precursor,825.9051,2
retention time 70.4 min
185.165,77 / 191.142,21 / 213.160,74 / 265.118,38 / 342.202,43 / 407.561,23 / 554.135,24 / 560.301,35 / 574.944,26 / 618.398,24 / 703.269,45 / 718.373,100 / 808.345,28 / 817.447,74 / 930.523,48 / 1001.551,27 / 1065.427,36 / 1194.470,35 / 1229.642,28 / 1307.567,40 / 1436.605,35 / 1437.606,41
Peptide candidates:
- EYEGGNALVSAPTSAGK (90%)
Explained intensity: 43%
Protein: DEAD/DEAH box helicase (aq_1328, O67347)
Position in protein: 60-76
Species: Aquifex aeolicus
Order not fixed by the main ion series: E1-E3, G4-N6, S10-A11, P12-K17
Explained peaks: 265.118 a2; 560.301 y6; 703.269 b7-H2O; 718.373 y8; 817.447 y9; 930.523 y10; 1001.551 y11; 1229.642 y14
Probable co-eluting peptide: VIELEEEERTSDAE, 2+, precursor 824.88. Ions: 213.160 b2; 342.202 b3; 1065.427 y9; 1194.470 y10; 1436.605 y12

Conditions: Organism: Aquifex aeolicus. The sample: strain: VF5; material: cells; medium: SME mineral medium with H2/CO2 and thiosulfate; time: late exponential phase; extract: soluble fraction. The digestion used trypsin. The spectra come from Q Exactive, and fragmentation was by HCD.